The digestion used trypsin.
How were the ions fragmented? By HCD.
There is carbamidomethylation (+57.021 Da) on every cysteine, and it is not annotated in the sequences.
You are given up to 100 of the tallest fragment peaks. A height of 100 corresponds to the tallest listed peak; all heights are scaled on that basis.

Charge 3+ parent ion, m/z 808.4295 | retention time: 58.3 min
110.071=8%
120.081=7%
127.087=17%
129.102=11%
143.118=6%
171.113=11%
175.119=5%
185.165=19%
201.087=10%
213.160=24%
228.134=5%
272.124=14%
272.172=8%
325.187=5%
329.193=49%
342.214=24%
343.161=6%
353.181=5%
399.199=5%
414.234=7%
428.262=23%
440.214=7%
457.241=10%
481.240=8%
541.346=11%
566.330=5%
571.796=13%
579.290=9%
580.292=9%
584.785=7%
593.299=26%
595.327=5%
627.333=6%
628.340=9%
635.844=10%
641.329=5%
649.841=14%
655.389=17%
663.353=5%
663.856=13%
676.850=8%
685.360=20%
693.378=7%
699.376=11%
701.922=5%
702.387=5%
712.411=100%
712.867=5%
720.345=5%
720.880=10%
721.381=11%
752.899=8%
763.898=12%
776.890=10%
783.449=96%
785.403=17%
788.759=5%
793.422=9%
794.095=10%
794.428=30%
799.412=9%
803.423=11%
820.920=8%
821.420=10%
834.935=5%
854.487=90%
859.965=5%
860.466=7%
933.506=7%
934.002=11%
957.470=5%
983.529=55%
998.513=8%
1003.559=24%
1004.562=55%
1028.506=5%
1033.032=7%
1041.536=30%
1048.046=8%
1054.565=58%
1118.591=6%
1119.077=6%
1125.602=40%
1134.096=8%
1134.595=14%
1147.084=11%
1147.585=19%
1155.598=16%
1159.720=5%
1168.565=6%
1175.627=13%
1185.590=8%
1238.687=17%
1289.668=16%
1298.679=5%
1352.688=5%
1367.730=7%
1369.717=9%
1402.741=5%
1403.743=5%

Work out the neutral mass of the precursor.
Applying (m/z − 1.00728) × 3 yields 2422.267 Da.

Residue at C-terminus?
That is arginine (R).

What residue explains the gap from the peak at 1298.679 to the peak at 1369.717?
The gap amounts to 71.038; the matching residue is alanine (A) at residue mass 71.037.

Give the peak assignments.
110.071: immonium H; 120.081: immonium F; 129.102: a1; 175.119: y1; 185.165: LV-CO internal; 201.087: AE internal; 213.160: LV internal; 228.134: NL internal; 272.124: AAE internal; 272.172: y2; 325.187: b3-NH3; 329.193: y3; 342.214: b3; 343.161: AAEA internal; 353.181: b6^2+; 428.262: y4; 440.214: b4-NH3; 457.241: b4; 481.240: ITHE internal; 541.346: y5; 584.785: b10-NH3^2+; 593.299: b10^2+; 641.329: b11-NH3^2+; 649.841: b11^2+; 655.389: y6; 676.850: b12-NH3^2+; 685.360: b12^2+; 712.411: y7; 720.880: b13^2+; 721.381: b13^2+ M+1; 752.899: y15^2+; 776.890: b14-NH3^2+; 783.449: y8; 785.403: b14^2+; 803.423: y16^2+; 820.920: b15^2+; 821.420: b15^2+ M+1; 854.487: y9; 859.965: y17^2+; 860.466: y17^2+ M+1; 933.506: y18^2+; 934.002: y18^2+ M+1; 983.529: y10; 998.513: b19^2+; 1041.536: y20^2+; 1048.046: b20^2+; 1054.565: y11; 1125.602: y12; 1134.096: y22^2+; 1134.595: y22^2+ M+1; 1168.565: b10-NH3; 1185.590: b10; 1238.687: y13; 1298.679: b11; 1352.688: b12-NH3; 1367.730: y14; 1369.717: b12

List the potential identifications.
[+43.0058]-IGKDTFITHELAAEAAGNLVGPR
Certainty: 99%

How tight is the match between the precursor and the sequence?
m/z calculated: 808.4274. Resulting error: +2.6 ppm.

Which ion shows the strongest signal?
The peak at m/z 712.411 is the ion y7, which here means the last 7 residues (GNLVGPR), charge 1+.

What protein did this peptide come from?
Steroidogenic acute regulatory protein, mitochondrial (STAR, P49675), residues 160 to 182.